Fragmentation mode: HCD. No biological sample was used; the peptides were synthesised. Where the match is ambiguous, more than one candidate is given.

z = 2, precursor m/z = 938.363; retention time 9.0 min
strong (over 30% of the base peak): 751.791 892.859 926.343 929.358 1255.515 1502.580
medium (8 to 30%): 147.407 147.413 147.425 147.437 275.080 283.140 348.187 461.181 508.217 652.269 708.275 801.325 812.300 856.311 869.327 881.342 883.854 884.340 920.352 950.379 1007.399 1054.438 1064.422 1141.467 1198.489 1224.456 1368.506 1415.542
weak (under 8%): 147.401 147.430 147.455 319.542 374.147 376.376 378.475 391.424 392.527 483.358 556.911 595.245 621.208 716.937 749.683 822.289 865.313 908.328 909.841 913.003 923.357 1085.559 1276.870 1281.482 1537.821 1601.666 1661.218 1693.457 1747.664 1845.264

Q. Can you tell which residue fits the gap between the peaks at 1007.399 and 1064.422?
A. The gap equals 57.023 and corresponds to glycine (G), which has a residue mass of 57.021.

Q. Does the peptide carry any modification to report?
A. Yes. To report: carbamidomethylation on C3, carbamidomethylation on C6, carbamidomethylation on C13 and carbamidomethylation on C16.

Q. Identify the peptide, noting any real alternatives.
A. GGC(cam)VSC(cam)GGSKGGC(cam)GSC(cam)GGSK
Posterior probability: 0.99

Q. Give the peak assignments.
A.
mz,ion
275.080,b3+
348.187,y4+
374.147,b4+
461.181,b5+
508.217,y5+
595.245,y6+
621.208,b6+
652.269,y7+
708.275,y15++
751.791,y16++
801.325,y17++
812.300,y8+
822.289,b9+
856.311,b19-H2O++
865.313,b19++
869.327,y9+
881.342,y18++
908.328,y10-H2O+
909.841,y19++
926.343,y10+
929.358,precursor-H2O++
950.379,b10+
1007.399,b11+
1054.438,y11+
1064.422,b12+
1141.467,y12+
1198.489,y13+
1224.456,b13+
1255.515,y14+
1281.482,b14+
1368.506,b15+
1415.542,y15+
1502.580,y16+

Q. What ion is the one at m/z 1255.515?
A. m/z 1255.515: y14+, the last 14 residues (GGSKGGCGSCGGSK), charge 1+.

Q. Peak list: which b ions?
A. b3, b4, b5, b6, b9, b10, b11, b12, b13, b14, b15 and b19.

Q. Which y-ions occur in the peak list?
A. y4, y5, y6, y7, y8, y9, y10, y11, y12, y13, y14, y15, y16, y17, y18 and y19.